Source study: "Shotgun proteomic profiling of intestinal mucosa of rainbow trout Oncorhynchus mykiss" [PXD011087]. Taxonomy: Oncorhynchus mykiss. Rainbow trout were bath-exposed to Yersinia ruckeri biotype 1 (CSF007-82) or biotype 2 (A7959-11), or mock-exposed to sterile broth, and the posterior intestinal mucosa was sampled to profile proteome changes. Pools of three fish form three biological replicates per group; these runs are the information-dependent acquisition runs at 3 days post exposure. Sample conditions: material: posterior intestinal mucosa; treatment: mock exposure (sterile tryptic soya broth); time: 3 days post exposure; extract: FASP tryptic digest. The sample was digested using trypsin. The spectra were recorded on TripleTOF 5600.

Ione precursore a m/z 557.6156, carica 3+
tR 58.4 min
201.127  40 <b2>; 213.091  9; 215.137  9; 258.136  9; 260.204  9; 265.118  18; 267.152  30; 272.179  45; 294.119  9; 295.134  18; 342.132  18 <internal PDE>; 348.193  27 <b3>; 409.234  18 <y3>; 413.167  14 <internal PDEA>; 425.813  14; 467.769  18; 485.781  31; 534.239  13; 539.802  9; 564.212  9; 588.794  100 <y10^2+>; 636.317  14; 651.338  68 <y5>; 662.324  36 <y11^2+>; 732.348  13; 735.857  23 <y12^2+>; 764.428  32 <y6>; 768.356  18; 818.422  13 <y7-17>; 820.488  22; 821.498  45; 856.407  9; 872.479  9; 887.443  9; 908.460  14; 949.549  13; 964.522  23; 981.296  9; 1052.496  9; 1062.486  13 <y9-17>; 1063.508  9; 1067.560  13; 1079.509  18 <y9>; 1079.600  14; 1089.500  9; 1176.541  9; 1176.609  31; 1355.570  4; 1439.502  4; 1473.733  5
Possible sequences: {"SLFFPDEAINQHPR": 0.99}
Modifications: none
Mass error: +2.2 ppm
Bond coverage: 7 of 13